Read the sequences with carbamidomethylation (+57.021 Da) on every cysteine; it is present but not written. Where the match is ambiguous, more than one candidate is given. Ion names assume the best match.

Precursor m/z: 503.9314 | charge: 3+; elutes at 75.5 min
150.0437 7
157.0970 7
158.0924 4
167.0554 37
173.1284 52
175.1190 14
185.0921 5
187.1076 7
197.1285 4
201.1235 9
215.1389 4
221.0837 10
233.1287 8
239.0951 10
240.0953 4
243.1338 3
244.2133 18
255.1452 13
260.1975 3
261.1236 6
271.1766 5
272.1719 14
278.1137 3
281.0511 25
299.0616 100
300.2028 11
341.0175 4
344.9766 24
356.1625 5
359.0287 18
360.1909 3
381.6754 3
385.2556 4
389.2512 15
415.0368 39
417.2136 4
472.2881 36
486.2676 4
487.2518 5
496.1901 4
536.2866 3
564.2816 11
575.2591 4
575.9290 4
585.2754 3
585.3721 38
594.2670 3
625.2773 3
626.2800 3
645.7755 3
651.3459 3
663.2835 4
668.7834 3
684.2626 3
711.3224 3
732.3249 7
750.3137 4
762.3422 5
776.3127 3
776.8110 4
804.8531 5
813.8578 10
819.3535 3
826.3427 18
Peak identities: y1 = 175.1190, y2 = 272.1719, y3 = 385.2556, y4 = 472.2881, y5 = 585.3721, b2 = 261.1236, b3 = 360.1909, b4 = 417.2136, b5 = 564.2816, b6 = 711.3224, b7 = 826.3427, y1-NH3 = 158.0924, y2-NH3 = 255.1452, b7-CH4SO = 762.3422, a2 = 233.1287, a5 = 536.2866, internal PVGFM[+15.9949]D = 663.2835
Suggested sequence: YPVGFM[+15.9949]DVLSIPR
Estimated probability: 0.99
PTMs: oxidation on M6
Explained intensity: 27%
Bonds covered: 11 of 12
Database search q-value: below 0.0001
Precursor neutral mass: 1508.772 Da
Order not shown by the fragments: Y1-P2

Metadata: The sample was prepared from Entamoeba histolytica HM-1:IMSS. The sample: strain: HM-1:IMSS; material: trophozoites; genotype: empty vector (pEhEx-HA mock); treatment: DSP crosslinking; medium: BIS medium; extract: anti-HA co-immunoprecipitation eluate. Digestion protease: trypsin. Tandem mass spectra were obtained on Orbitrap Fusion Lumos.